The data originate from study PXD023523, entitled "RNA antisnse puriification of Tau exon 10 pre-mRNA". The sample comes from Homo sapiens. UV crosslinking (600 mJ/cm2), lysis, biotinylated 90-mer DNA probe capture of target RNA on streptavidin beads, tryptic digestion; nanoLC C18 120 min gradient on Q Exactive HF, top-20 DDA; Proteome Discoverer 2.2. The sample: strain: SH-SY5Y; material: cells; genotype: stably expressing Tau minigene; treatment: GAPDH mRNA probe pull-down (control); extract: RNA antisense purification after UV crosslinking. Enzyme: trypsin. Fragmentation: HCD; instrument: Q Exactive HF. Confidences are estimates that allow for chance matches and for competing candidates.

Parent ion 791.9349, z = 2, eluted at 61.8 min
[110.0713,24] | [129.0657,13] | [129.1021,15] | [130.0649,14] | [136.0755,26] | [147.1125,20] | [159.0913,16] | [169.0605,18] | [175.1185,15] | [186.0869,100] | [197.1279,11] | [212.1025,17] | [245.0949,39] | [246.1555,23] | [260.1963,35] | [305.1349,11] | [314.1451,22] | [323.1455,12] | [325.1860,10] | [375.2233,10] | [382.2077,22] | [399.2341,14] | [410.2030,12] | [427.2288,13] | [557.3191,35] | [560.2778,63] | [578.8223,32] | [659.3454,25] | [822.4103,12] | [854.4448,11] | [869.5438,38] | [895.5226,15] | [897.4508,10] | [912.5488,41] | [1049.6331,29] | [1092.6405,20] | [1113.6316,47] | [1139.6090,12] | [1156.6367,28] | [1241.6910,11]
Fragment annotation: {"147.1125": "y1", "260.1963": "y2", "375.2233": "y3", "912.5488": "y8", "1156.6367": "y10", "578.8223": "y10^2+", "186.0869": "b2", "427.2288": "b5", "129.1021": "y1-H2O", "895.5226": "y8-NH3", "1092.6405": "y10-CH4SO", "1139.6090": "y10-NH3", "169.0605": "b2-NH3", "410.2030": "b5-NH3", "399.2341": "a5"}
Peptide: GQIGAPM[+15.9949]PGK[+43.0058]VIDIK
Confidence in the match: speculative